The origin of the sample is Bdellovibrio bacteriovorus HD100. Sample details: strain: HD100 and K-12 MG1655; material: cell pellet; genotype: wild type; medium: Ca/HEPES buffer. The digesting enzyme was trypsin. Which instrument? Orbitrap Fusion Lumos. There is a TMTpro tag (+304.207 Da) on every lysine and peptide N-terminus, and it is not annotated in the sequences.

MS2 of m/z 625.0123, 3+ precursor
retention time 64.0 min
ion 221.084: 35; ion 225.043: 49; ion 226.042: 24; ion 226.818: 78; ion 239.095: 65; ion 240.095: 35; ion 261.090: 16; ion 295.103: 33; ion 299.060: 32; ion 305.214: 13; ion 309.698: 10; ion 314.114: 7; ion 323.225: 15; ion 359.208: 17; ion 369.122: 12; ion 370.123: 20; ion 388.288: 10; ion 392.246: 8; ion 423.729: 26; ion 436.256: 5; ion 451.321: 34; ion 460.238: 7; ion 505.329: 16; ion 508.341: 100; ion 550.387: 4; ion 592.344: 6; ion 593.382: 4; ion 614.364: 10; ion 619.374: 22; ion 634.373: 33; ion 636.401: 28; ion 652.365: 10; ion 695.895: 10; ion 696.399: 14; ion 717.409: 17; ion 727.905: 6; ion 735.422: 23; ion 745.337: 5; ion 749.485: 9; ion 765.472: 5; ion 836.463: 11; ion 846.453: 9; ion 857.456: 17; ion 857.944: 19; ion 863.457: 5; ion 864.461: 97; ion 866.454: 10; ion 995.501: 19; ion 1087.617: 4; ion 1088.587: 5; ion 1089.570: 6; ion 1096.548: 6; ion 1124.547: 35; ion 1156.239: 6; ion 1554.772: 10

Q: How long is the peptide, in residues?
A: It has 11 residues.

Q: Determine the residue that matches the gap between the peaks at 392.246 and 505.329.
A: The gap comes to 113.083. The residue that fits is leucine or isoleucine (L/I), residue mass 113.084.

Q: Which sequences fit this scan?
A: {"SIETEMELQGK": "99%"}

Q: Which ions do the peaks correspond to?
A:
451.321: y1
508.341: y2
636.401: y3
749.485: y4
392.246: b1
505.329: b2
634.373: b3
735.422: b4
864.461: b5
995.501: b6
1124.547: b7
619.374: y3-NH3
717.409: b4-H2O
846.453: b5-H2O
836.463: a5
1096.548: a7
305.214: cleaved tag

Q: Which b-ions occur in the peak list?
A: b1, b2, b3, b4, b5, b6 and b7.

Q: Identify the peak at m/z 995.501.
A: Identity of m/z 995.501: b6 - the first 6 residues (SIETEM), charge 1+.

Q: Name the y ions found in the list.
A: y1, y2, y3 and y4.

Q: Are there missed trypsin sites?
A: The peptide contains none.